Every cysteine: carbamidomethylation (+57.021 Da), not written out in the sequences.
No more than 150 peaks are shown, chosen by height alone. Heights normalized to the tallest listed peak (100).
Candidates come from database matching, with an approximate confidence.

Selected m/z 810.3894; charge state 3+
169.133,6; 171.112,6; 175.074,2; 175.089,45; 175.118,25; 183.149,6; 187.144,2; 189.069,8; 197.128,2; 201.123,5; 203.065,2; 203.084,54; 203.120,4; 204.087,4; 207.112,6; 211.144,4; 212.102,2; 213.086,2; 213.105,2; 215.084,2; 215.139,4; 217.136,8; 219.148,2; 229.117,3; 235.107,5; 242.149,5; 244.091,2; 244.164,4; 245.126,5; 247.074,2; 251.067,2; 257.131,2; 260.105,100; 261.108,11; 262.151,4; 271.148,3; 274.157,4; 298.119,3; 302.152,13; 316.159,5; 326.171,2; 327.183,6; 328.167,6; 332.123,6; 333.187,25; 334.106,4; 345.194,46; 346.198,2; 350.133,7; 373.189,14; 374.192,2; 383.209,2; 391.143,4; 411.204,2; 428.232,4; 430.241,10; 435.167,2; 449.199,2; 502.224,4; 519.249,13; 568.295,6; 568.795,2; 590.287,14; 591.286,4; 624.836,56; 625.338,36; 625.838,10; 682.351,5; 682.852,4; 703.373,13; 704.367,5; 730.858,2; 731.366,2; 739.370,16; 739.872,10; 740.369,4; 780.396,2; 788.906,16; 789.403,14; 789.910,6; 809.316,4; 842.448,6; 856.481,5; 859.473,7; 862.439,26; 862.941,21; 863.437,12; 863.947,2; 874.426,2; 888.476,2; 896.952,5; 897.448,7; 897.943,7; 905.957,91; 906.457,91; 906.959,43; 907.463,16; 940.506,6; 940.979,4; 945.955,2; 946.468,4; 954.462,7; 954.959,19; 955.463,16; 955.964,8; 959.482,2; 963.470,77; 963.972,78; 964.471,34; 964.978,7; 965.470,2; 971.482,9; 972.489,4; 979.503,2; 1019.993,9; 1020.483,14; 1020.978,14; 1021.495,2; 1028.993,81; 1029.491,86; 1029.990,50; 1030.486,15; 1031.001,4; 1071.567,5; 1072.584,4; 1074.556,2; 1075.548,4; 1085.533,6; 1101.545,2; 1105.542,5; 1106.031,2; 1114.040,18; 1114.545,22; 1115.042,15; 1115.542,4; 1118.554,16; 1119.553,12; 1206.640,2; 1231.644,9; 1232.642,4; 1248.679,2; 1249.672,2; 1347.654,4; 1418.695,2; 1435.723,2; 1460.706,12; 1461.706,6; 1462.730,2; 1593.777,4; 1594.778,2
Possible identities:
* AMGIMN[+0.9840]SFVNDIFERIAGEASR: 99%
Formula: C104H165N29O34S2 | Calculated monoisotopic mass: 2428.1515 Da | Backbone bonds with an ion: 18 of 21
Labelled peaks:
171.11  int GI
175.09  a2
175.12  y1
189.07  int MG
201.12  int DI-CO
203.07  int N[+0.9840]S
203.08  b2
204.09  b2 M+1
207.11  int SF-CO
229.12  int DI
235.11  int SF
242.15  int IAG
245.13  y2-NH3
247.07  int MN[+0.9840]
260.11  b3
261.11  b3 M+1
262.15  y2
302.15  int MGI
316.16  y3-NH3
332.12  int N[+0.9840]SF-H2O
333.19  y3
334.11  int MN[+0.9840]S
345.19  a4
346.20  a4 M+1
350.13  int N[+0.9840]SF
373.19  b4
374.19  b4 M+1
430.24  y8++
449.20  int N[+0.9840]SFV
502.22  y5-NH3
519.25  y5
568.30  y10++
568.80  y10++ M+1
590.29  y6
591.29  y6 M+1
624.84  y11++
625.34  y11++ M+1
625.84  y11++ M+2
682.35  y12++
682.85  y12++ M+1
703.37  y7
730.86  y13-NH3++
731.37  y13-NH3++ M+1
739.37  y13++
739.87  y13++ M+1
740.37  y13++ M+2
780.40  y14-NH3++
788.91  y14++
789.40  y14++ M+1
789.91  y14++ M+2
842.45  y8-NH3
859.47  y8
862.44  y15++
862.94  y15++ M+1
863.44  y15++ M+2
863.95  y15++ M+3
896.95  y16-H2O++
897.45  y16-NH3++
897.94  y16-NH3++ M+1
905.96  y16++
906.46  y16++ M+1
906.96  y16++ M+2
907.46  y16++ M+3
954.46  y17-H2O++
954.96  y17-NH3++
955.46  y17-NH3++ M+1
955.96  y17-NH3++ M+2
963.47  y17++
963.97  y17++ M+1
964.47  y17++ M+2
964.98  y17++ M+3
971.48  y9-NH3
972.49  y9-NH3 M+1
1019.99  y18-H2O++
1020.48  y18-NH3++
1020.98  y18-NH3++ M+1
1028.99  y18++
1029.49  y18++ M+1
1029.99  y18++ M+2
1030.49  y18++ M+3
1085.53  y19++
1114.04  y20++
1114.55  y20++ M+1
1115.04  y20++ M+2
1115.54  y20++ M+3
1118.55  y10-NH3
1119.55  y10-NH3 M+1
1231.64  y11-NH3
1232.64  y11-NH3 M+1
1248.68  y11
1249.67  y11 M+1
1460.71  y13-NH3
1461.71  y13-NH3 M+1

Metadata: The sample comes from Homo sapiens. Sample conditions: material: colon mucosa biopsy (sigmoid); clinical group: ulcerative colitis (non-inflamed tissue); method: nanoLC C18, Q Exactive Plus, positive DDA, label-free. Digestion enzyme: trypsin. Spectra were acquired by HCD fragmentation.